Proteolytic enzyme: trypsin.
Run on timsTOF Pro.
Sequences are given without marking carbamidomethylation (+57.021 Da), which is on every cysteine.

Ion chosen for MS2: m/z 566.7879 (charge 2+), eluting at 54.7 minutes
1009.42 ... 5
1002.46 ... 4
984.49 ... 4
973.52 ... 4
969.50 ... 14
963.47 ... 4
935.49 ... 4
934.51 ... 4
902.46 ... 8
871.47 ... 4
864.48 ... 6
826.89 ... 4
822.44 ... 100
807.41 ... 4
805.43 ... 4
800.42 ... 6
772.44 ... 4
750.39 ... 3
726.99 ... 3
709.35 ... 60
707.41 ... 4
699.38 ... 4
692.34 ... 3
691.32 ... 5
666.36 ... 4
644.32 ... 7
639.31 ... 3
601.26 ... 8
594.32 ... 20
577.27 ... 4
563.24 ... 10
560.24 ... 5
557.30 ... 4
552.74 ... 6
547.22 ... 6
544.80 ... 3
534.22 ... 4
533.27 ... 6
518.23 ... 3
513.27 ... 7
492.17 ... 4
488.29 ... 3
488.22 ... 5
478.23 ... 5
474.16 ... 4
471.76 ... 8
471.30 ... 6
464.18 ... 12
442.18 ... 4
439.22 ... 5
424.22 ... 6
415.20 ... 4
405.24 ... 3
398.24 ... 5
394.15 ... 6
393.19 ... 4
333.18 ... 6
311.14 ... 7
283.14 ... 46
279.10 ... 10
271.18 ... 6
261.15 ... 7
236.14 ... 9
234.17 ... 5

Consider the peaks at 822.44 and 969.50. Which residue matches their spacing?
Peak-to-peak difference 147.06; matches phenylalanine (F), residue mass 147.07.

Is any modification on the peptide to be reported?
No reportable modification.

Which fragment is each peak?
y7	822.44
y6	709.35
a2	283.14
y5	594.32
y8	969.50
int. DY	279.10
b2	311.14
b3	424.22

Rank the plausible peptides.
{"YFIDYNAVK": 0.99}

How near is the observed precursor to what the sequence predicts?
Theoretical m/z = 566.7873, thus error = +1.0 ppm.

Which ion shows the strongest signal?
m/z 822.44 is assigned as y7, that is, the last 7 residues (IDYNAVK), charge 1+.

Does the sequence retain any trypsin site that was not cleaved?
Missed cleavages: none.